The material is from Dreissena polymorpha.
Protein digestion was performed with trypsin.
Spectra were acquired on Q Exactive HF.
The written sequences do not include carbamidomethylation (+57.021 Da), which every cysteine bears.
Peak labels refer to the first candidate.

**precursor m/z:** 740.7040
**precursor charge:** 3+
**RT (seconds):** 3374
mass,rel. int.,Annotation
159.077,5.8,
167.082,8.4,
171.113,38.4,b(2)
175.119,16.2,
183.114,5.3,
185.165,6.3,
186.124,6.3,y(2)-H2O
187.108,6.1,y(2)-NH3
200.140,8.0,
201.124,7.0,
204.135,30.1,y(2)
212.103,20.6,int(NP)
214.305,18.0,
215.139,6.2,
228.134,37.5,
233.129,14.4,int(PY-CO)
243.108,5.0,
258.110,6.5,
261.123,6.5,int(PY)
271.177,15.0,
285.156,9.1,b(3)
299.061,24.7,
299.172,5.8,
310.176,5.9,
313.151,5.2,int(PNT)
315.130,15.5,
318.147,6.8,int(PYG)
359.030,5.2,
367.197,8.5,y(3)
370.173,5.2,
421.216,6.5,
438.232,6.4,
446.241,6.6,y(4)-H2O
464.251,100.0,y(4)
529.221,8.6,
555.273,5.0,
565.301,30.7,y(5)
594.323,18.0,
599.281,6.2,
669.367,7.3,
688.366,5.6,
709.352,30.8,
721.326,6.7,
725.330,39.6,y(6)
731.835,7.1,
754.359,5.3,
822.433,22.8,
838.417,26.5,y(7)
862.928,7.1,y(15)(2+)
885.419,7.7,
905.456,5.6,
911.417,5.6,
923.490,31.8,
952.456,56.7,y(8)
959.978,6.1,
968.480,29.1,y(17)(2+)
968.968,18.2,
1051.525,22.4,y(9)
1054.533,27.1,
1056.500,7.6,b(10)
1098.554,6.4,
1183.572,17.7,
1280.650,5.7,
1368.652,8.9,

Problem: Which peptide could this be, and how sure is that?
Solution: GLNPNTTDKDLVNLCTPYGK
Conf.: near certain, 99%
Further peaks fit a co-eluting peptide: IGGAEMTIDGVQYK, charge 2, m/z 741.37; its peaks: b(3) 228.13, b(4) 299.17, y(2) 310.18, y(3) 438.23, y(5) 594.32, y(6) 709.35, y(7) 822.43, y(8) 923.49, y(10) 1183.57, y(13) 1368.65